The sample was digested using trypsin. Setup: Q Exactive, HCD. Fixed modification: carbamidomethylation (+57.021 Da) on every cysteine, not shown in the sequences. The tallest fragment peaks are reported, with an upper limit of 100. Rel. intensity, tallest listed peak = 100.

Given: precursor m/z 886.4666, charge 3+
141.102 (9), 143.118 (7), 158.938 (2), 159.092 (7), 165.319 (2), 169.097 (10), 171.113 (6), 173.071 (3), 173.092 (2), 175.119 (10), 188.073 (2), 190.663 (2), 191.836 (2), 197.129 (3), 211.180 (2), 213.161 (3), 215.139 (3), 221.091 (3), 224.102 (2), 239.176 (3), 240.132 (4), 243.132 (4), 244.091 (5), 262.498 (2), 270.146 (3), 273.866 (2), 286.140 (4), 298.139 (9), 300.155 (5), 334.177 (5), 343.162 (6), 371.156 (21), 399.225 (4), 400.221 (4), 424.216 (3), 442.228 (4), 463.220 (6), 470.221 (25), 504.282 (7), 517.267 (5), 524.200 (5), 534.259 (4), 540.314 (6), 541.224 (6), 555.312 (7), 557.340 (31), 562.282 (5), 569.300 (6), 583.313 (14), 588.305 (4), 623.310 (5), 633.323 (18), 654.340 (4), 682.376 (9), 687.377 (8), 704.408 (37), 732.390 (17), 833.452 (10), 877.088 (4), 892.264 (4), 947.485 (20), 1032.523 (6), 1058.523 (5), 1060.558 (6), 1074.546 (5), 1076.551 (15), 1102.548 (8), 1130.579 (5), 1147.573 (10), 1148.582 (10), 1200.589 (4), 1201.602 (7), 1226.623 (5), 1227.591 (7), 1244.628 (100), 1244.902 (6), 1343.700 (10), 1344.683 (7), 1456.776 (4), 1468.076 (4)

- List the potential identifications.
  AVYGLEVPSGEVIVPAENEFPATIR [0.99]

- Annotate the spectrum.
  1244.628: y11 | 704.408: y6 | 557.340: y5 | 470.221: internal PSGEV | 371.156: internal PSGE | 947.485: y8 | 633.323: b6 | 732.390: b7 | 583.313: internal PSGEVI | 175.119: y1 | 169.097: internal PA | 1148.582: y10 13C | 833.452: y7 | 1147.573: y10 | 1343.700: y12 | 298.139: internal PAE | 141.102: internal PA-CO | 1102.548: b11 | 687.377: y6-NH3 | 1227.591: y11-NH3 | 143.118: a2 | 504.282: b5 | 1201.602: b12 | 541.224: internal PAENE | 540.314: y5-NH3 | 171.113: b2 | 463.220: internal YGLE | 1058.523: y9-H2O | 334.177: b3 | 1226.623: y11-H2O | 244.091: internal EN | 300.155: internal GLE | 1074.546: a11 | 243.132: internal LE | 1456.776: y13 | 399.225: internal GLEV | 286.140: internal GEV | 215.139: internal TI | 221.091: internal YG | 197.129: internal VP | 213.161: internal VI | 270.146: internal PAT | 173.092: internal AT

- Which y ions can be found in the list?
  y1, y5, y6, y7, y8, y10, y11, y12 and y13.

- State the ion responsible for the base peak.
  m/z 1244.628, ion y11, the last 11 residues (PAENEFPATIR), charge 1+.

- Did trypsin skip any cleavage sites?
  There are none.